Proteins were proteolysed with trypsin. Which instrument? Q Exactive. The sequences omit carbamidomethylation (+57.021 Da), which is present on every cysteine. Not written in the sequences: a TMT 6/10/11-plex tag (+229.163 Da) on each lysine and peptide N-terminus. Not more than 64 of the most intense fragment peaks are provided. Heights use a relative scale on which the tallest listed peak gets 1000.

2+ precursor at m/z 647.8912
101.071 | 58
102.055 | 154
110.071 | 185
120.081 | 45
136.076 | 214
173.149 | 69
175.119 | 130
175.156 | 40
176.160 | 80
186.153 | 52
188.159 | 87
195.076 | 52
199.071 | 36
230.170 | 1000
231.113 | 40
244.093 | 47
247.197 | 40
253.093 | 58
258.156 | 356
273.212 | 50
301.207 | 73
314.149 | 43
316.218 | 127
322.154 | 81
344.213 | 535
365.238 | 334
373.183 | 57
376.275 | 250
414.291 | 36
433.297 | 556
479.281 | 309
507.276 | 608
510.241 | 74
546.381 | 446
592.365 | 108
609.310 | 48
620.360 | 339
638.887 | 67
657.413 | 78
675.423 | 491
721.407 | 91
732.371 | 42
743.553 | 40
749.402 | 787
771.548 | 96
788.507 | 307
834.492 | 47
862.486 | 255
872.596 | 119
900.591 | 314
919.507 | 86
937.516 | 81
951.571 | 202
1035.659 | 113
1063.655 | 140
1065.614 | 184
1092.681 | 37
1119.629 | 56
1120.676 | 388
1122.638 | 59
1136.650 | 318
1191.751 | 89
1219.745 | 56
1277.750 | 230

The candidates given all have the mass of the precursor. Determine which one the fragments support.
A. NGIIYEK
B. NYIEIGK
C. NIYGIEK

Option B. Matched b and y ions: 4 for A, 12 for B and 6 for C.

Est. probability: 0.99
Fragment assignments:
imm(E): 102.055
imm(Y): 136.076
tag ion: 230.170
a1: 316.218
b1: 344.213
y1: 376.275
y2: 433.297
a2: 479.281
b2: 507.276
y3: 546.381
a3: 592.365
b3: 620.360
prec-18^2+: 638.887
y4-18: 657.413
y4: 675.423
a4: 721.407
b4-17: 732.371
b4: 749.402
y5: 788.507
a5: 834.492
b5: 862.486
b6: 919.507
y6: 951.571